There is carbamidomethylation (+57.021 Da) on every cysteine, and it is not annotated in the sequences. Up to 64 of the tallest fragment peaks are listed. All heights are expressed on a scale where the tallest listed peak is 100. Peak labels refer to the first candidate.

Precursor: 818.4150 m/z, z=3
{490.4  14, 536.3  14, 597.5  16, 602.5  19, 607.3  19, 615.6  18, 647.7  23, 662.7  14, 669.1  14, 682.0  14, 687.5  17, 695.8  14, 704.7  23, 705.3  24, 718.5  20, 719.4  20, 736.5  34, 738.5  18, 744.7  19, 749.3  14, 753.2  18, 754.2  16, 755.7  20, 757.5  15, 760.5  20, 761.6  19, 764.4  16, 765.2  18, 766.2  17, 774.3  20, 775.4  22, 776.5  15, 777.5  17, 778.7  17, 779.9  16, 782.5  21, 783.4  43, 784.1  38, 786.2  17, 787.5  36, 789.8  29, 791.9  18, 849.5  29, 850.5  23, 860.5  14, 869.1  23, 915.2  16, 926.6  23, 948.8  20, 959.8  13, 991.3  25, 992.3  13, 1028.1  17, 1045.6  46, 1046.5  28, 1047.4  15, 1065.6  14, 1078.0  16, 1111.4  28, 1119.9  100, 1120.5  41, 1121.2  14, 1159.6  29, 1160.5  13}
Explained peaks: nothing assigned
Putative peptide: no confident match

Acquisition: The sample derives from Drosophila melanogaster. The study identifies in vivo interaction partners of the toxic C9orf72 arginine-rich dipeptide repeat proteins (polyGR, polyPR) in adult Drosophila neurons. Tagged dipeptide proteins were expressed in adult neurons and purified by tandem affinity purification for LC-MS/MS, with polyGA as negative control and three independent replicates. Sample conditions: material: brain (adult neurons); genotype: elavGS-driven polyPR (90-100 repeats) with GSTAP tag; treatment: bait: polyPR; extract: tandem affinity purification (GSTAP). The digestion used trypsin. The mass spectrometer used was LTQ Orbitrap Velos, with CID as the fragmentation method. MS2 resolution: low (0.5 m/z tolerance).